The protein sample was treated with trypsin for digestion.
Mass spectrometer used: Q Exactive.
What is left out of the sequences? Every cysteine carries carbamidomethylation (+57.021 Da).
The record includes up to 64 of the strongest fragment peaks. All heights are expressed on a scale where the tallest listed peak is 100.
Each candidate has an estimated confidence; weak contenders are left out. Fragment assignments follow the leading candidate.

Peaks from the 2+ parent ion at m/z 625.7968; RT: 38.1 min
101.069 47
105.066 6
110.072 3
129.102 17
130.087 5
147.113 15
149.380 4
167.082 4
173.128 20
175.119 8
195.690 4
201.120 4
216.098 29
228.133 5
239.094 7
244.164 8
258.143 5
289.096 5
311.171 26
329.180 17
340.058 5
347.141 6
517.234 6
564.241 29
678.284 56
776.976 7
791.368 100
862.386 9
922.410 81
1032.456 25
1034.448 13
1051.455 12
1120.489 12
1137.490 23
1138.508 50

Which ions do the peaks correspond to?
imm(Q)	101.069
y1-18	129.102
y1-17	130.087
y1	147.113
a2	173.128
b2	201.120
internal SQ	216.098
internal LN	228.133
y2-18	258.143
internal CQ	289.096
b3-18	311.171
b3	329.180
y4	564.241
y5	678.284
y6	791.368
y7	922.410
y8-18	1032.456
y9-17	1120.489
y9	1137.490

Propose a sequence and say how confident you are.
ISQMLNCQEK
Match confidence: 99%
Also possible: n/a

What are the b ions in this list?
b2 and b3.

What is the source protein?
Succinate--CoA ligase [ADP/GDP-forming] subunit alpha, mitochondrial (Scsalpha2, Q9VDW7), residues 138 to 147 (other genes whose proteins hold it: 1).